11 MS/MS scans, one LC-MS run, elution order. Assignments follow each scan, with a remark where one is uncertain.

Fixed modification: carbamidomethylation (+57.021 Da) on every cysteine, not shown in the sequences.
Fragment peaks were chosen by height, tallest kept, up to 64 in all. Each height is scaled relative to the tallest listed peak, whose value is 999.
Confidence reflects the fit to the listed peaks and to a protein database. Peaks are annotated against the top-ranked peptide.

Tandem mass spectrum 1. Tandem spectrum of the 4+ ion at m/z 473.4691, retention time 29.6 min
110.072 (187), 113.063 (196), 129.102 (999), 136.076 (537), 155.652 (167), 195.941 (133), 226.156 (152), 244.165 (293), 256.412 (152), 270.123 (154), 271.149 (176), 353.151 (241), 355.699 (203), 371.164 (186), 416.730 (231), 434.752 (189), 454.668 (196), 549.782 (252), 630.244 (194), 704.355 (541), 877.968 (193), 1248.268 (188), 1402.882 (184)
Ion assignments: 129.102: y_1-H2O, 136.076: imm. Y, 244.165: y_2, 271.149: b_2, 434.752: y_7++, 454.668: b_7++, 549.782: y_9++, 630.244: b_5
Leading candidate: RNEDDYDDERPNKPK (90%)
PTMs: none
Formula: C77H119N25O31
Calculated monoisotopic mass: 1889.8504 Da
Precursor error: -1.6 ppm
Neutral mass: 1889.847 Da

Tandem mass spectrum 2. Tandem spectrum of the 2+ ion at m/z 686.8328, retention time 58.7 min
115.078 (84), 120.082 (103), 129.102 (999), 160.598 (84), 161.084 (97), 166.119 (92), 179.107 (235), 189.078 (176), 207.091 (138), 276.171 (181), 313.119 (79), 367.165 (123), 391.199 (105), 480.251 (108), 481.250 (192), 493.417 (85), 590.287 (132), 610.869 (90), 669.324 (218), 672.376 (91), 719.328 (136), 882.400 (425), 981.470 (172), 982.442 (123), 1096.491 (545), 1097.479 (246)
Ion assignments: 120.082: imm. F, 276.171: b_2, 391.199: b_3, 590.287: y_5, 719.328: y_6, 882.400: y_7, 981.470: y_8, 1096.491: y_9
Leading candidate: FKDVYESAQER selected as M+1 (99%)
PTMs: none
Formula: C60H90N16O21
Calculated monoisotopic mass: 1370.6466 Da
Species: Physcomitrium patens
Neutral mass: 1371.651 Da (M+1 peak)

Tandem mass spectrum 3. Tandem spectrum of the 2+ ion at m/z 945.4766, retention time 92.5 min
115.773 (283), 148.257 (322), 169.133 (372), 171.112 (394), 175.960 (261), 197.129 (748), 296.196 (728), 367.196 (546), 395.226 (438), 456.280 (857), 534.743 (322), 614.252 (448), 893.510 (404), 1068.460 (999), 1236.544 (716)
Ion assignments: 169.133: int PV-CO, 171.112: int VA, 197.129: int PV, 296.196: int PVV, 367.196: int PAPT, 395.226: int PTPV, 456.280: y_5, 534.743: b_11++, 614.252: b_6, 893.510: y_10, 1068.460: b_11, 1236.544: b_13
Leading candidate: NSSHSTPQSAAPAPTPVVAA (90%)
PTMs: none
Formula: C80H128N24O29
Calculated monoisotopic mass: 1888.9279 Da
Precursor error: +5.7 ppm
Species: Physcomitrium patens
Neutral mass: 1888.939 Da

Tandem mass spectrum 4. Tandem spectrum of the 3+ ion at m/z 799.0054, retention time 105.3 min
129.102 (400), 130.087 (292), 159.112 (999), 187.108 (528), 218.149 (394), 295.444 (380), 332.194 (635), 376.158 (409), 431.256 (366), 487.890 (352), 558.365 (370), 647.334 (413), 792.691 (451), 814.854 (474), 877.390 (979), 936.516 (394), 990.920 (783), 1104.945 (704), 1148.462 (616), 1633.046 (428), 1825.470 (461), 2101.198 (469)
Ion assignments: 129.102: y_1-H2O, 130.087: y_1-NH3, 159.112: a_2, 187.108: b_2, 218.149: y_2, 332.194: y_3, 431.256: y_4, 647.334: y_6, 814.854: y_15++, 877.390: y_8, 1104.945: y_20++, 1148.462: y_21++
Leading candidate: VSNN[Deamidated]GYMHVDEDGVDDSEVNAK (75%) / VSN[Deamidated]NGYMHVDEDGVDDSEVNAK (15%)
Neutral mass: 2393.994 Da

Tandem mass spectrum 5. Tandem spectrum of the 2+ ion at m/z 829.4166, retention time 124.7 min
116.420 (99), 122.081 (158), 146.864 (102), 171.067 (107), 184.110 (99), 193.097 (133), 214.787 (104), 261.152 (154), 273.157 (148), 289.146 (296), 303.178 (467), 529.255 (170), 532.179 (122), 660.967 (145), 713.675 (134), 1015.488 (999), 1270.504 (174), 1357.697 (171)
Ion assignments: 303.178: y_2, 529.255: b_6, 1015.488: y_9
Leading candidate: GSGVLDLPAQSDVDQR selected as M+1 (60%)
Neutral mass: 1656.819 Da (M+1 peak)

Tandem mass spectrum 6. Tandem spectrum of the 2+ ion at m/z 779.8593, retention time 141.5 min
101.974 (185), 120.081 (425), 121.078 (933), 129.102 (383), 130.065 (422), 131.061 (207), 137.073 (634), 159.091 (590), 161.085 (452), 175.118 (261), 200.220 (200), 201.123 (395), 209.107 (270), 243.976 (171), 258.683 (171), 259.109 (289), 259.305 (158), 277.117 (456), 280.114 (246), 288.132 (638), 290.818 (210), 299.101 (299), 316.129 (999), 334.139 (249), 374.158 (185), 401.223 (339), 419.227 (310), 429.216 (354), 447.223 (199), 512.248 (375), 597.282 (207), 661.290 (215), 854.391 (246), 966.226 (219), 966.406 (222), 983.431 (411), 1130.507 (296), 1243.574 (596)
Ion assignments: 120.081: imm. F, 129.102: y_1-H2O, 159.091: imm. W, 288.132: a_2, 316.129: b_2, 401.223: a_3, 429.216: b_3, 597.282: y_5, 854.391: y_7, 966.406: y_8-NH3, 983.431: y_8, 1130.507: y_9, 1243.574: y_10
Leading candidate: WELFEEQSAEYK (90%)
PTMs: none
Formula: C72H99N15O24
Calculated monoisotopic mass: 1557.6987 Da
Precursor error: +3.4 ppm
Neutral mass: 1557.704 Da

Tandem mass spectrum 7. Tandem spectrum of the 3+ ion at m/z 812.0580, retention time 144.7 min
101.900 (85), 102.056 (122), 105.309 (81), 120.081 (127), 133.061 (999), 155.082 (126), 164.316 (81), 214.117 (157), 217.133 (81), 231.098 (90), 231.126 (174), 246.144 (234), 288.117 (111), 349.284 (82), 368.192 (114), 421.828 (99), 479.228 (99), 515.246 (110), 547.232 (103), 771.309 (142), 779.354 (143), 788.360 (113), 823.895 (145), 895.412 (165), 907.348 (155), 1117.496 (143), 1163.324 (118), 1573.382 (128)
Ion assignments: 102.056: imm. E, 133.061: y_1, 214.117: int VGG, 231.098: int TE, 246.144: y_2, 288.117: b_3, 779.354: b_15-H2O++, 788.360: b_15++, 907.348: b_8, 1117.496: b_10
Leading candidate: SAEYM[Oxidation]THAPLGSLNSVGGVATEIN (90%)
PTMs: oxidation on M5
Formula: C103H164N28O38S
Calculated monoisotopic mass: 2433.1482 Da
Precursor error: +1.6 ppm
Species: Physcomitrium patens
Neutral mass: 2433.152 Da

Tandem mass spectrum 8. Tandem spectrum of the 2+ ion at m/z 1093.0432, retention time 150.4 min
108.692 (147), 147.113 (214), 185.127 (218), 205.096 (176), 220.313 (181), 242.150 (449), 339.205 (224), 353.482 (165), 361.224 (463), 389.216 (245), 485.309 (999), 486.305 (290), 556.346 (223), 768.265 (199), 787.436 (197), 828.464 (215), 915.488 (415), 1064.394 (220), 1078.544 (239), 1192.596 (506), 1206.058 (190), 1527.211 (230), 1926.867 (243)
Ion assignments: 147.113: y_1, 185.127: b_2, 205.096: int GF, 242.150: b_3, 339.205: int PLQ, 361.224: a_4, 389.216: b_4, 485.309: y_4, 556.346: y_5, 828.464: y_8, 915.488: y_9, 1078.544: y_10, 1192.596: y_11
Leading candidate: AIGFIDDM[Oxidation]INYSSANAPLQK selected as M+1 (99%)
PTMs: oxidation on M8
Formula: C96H150N24O32S
Calculated monoisotopic mass: 2183.0569 Da
Species: Physcomitrium patens
Neutral mass: 2184.072 Da (M+1 peak)

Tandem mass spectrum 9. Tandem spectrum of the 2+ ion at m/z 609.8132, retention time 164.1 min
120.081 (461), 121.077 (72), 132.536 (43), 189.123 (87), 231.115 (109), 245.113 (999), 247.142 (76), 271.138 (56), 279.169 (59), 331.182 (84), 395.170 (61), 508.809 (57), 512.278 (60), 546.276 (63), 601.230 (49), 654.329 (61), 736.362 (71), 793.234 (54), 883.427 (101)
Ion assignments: 120.081: imm. F, 189.123: y_2, 395.170: b_3, 736.362: b_6, 883.427: b_7
Leading candidate: EHQIVEFFLG (80%)
Neutral mass: 1217.612 Da

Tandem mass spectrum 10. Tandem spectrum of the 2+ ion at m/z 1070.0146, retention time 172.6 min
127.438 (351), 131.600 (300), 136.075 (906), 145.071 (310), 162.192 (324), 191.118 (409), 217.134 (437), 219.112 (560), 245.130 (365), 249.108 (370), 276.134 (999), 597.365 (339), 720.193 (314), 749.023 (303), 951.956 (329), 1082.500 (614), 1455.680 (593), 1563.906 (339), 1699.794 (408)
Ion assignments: 136.075: imm. Y, 191.118: a_2, 217.134: int PF-CO, 219.112: b_2, 245.130: int PF, 276.134: b_3, 951.956: y_16-NH3++, 1082.500: y_9, 1455.680: y_12, 1699.794: y_14
Leading candidate: AFGYPFPYLYDETQEVAK selected as M+1 (90%)
PTMs: none
Formula: C103H140N20O30
Calculated monoisotopic mass: 2137.0044 Da
Species: Physcomitrium patens
Neutral mass: 2138.015 Da (M+1 peak)

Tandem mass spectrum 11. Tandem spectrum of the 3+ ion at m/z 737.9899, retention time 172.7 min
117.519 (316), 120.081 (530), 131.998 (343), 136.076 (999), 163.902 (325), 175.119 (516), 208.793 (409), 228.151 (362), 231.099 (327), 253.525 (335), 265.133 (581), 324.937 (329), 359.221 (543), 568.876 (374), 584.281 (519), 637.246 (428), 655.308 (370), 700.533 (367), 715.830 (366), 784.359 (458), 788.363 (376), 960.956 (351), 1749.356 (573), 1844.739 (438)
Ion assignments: 120.081: imm. F, 136.076: imm. Y, 175.119: y_1, 584.281: y_4, 637.246: b_6, 784.359: y_6
Leading candidate: YDADATPGYGSDTLEAFFDR selected as M+1 (90%)
PTMs: none
Formula: C98H135N23O36
Calculated monoisotopic mass: 2209.9440 Da
Species: Physcomitrium patens
Neutral mass: 2210.948 Da (M+1 peak)

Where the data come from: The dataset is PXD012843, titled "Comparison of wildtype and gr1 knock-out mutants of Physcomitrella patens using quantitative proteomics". Biological source: Physcomitrium patens. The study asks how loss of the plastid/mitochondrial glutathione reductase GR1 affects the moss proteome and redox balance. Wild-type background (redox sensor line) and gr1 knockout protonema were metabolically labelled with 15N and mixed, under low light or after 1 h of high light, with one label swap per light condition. The sample: material: protonema; treatment: low light; mixed genotypes: wild type background (plastid roGFP2 sensor line) and gr1 knockout. For digestion, trypsin was used. MS/MS on Q Exactive, fragmentation by HCD.